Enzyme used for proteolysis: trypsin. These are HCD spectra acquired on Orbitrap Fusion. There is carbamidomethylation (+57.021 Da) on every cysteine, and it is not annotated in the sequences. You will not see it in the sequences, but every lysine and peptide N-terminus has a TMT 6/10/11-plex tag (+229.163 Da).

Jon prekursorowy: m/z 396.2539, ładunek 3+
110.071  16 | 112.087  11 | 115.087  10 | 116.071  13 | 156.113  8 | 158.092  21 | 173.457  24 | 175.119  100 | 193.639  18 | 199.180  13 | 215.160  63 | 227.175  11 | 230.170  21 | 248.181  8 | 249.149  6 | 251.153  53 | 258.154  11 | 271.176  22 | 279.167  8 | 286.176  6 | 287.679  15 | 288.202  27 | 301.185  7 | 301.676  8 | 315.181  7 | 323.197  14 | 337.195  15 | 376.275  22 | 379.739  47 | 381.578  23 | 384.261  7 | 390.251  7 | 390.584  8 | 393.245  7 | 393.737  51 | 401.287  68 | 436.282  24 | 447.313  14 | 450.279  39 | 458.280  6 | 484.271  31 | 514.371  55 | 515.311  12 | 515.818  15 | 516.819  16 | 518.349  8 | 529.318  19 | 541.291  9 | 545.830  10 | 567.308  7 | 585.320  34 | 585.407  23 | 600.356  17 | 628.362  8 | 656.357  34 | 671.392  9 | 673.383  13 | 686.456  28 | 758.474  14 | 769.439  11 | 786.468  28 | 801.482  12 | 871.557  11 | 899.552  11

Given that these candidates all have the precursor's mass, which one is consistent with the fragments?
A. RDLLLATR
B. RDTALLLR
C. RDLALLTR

B fits best. Counting the matched b and y ions gives 5 for A, 16 for B and 5 for C.

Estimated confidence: 99%
Peak assignments: 112.087: R-NH3 immonium, 158.092: y1-NH3, 175.119: y1, 193.639: b1 2+, 199.180: internal LL-CO, 227.175: internal LL, 230.170: intact tag, 251.153: b2 2+, 271.176: y2-NH3, 286.176: internal TAL, 288.202: y2, 301.676: b3 2+, 337.195: b4 2+, 384.261: y3-NH3, 390.251: parent-H2O 3+, 390.584: parent-H2O 3+ iso1, 393.737: b5 2+, 401.287: y3, 450.279: b6 2+, 484.271: b2-NH3, 514.371: y4, 585.320: b3-NH3, 585.407: y5, 656.357: b4-NH3, 673.383: b4, 686.456: y6, 758.474: a5, 769.439: b5-NH3, 786.468: b5, 801.482: y7, 871.557: a6, 899.552: b6